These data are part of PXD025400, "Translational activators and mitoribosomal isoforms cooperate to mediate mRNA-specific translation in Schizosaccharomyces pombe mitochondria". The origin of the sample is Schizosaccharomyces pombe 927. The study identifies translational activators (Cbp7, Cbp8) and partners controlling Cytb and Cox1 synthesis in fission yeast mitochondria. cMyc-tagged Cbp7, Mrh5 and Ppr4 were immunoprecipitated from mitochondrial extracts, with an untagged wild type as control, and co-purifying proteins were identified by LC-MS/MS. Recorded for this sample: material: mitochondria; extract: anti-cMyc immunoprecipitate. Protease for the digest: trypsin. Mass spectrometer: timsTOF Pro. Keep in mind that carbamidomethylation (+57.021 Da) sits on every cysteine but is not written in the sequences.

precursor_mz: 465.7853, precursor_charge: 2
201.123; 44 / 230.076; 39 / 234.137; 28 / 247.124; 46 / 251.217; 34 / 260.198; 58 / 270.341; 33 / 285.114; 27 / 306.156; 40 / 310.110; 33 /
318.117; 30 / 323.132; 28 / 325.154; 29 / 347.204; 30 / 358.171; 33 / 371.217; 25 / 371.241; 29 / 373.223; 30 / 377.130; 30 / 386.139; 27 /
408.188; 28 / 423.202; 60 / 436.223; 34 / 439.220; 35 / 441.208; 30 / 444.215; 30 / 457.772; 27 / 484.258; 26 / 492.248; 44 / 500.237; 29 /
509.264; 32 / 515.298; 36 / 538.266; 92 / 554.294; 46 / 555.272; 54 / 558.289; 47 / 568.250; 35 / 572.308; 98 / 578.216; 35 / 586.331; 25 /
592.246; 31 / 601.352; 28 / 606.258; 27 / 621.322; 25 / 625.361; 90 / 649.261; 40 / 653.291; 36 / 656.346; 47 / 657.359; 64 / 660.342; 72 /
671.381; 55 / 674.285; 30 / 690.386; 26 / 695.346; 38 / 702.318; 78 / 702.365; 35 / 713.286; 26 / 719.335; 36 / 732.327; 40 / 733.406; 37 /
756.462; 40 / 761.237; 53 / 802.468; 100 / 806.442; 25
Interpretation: KNDLTVLK (85%)
Chemical formula: C41H75N11O13
Mass error: +1.6 ppm
Matched intensity: 17%
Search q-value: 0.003
Species: Schizosaccharomyces pombe
Residues whose order the peaks leave open: N2-D3, L4-T5, L7-K8
Assignments: y_2 (260.198); b_3 (358.171); b_5-H2O (554.294); b_5-NH3 (555.272); b_5 (572.308); b_6 (671.381); y_7 (802.468)